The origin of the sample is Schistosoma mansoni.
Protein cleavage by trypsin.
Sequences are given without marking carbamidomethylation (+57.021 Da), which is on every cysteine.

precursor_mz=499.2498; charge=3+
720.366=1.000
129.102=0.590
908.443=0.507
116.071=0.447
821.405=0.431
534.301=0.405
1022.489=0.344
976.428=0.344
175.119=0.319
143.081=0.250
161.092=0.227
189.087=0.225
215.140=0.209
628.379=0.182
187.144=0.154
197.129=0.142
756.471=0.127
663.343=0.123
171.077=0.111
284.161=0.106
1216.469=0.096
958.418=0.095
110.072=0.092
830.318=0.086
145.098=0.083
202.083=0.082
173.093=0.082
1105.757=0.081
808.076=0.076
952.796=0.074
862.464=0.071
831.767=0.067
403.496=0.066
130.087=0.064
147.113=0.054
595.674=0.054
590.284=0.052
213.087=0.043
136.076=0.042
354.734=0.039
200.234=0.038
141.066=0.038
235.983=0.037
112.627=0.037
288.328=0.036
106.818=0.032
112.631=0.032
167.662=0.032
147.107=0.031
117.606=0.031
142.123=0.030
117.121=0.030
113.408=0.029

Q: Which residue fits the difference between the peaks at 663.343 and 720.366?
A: Here the gap is 57.023, a match for glycine (G) with its residue mass of 57.021.

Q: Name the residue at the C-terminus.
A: R, arginine.

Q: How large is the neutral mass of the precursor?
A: From (m/z − 1.00728) × 3 we get 1494.728 Da.

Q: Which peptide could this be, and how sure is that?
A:
- STLTANSTGEGSSKR | 0.99

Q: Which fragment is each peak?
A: 720.366 y7; 908.443 y9; 821.405 y8; 534.301 y5; 1022.489 y10; 175.119 y1; 161.092 a2; 189.087 b2; 215.140 internal TL; 187.144 internal TL-CO; 197.129 internal TL-H2O; 663.343 y6; 171.077 b2-H2O; 284.161 b3-H2O; 145.098 internal TA-CO; 202.083 internal NS; 173.093 internal TA

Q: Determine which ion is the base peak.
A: The peak at m/z 720.366 is the ion y7, which here means the last 7 residues (GEGSSKR), charge 1+.

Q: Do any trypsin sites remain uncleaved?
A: Count: 1. Location: after K14.